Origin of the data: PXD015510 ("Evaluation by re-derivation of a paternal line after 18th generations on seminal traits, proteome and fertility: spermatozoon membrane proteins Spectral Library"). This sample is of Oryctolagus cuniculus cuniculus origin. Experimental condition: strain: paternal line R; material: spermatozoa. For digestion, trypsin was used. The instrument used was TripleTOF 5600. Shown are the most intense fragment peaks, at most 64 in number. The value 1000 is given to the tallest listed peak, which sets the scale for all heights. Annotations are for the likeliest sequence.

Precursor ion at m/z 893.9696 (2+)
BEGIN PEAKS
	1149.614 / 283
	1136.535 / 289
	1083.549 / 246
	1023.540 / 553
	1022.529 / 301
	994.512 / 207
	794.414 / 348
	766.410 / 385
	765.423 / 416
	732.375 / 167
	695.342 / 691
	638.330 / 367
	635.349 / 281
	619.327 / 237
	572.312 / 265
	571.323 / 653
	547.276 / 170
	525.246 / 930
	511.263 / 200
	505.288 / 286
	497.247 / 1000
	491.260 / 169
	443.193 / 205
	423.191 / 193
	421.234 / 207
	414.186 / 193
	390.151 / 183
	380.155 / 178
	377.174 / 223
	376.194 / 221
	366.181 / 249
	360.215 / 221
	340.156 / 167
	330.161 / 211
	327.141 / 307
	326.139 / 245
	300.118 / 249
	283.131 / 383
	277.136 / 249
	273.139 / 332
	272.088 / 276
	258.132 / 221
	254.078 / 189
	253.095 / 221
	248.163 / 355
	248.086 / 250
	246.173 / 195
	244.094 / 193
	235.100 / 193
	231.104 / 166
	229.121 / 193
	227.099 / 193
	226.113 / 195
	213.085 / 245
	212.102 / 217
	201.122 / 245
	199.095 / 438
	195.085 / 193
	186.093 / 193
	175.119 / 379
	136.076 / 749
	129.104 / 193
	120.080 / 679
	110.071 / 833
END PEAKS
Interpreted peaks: 248.163 -> y2, 505.288 -> y5, 765.423 -> y7, 1149.614 -> y11, 525.246 -> b4, 638.330 -> b5, 695.342 -> b6, 794.414 -> b7, 1022.529 -> b9, 497.247 -> a4, 110.071 -> H immonium, 136.076 -> Y immonium
Ranked matches: {"(pyro)-QLYHLGVVEPYSGLTK": "90%"}
PTMs: cyclisation to pyroglutamate on the N-terminus; Formula: C84H127N19O24; Calculated mass: 1785.9301 Da; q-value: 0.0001; Protein's organism: Oryctolagus cuniculus; Order taken from the database: Q1-H4, V8-E9, P10-Y11, S12-L14, T15-K16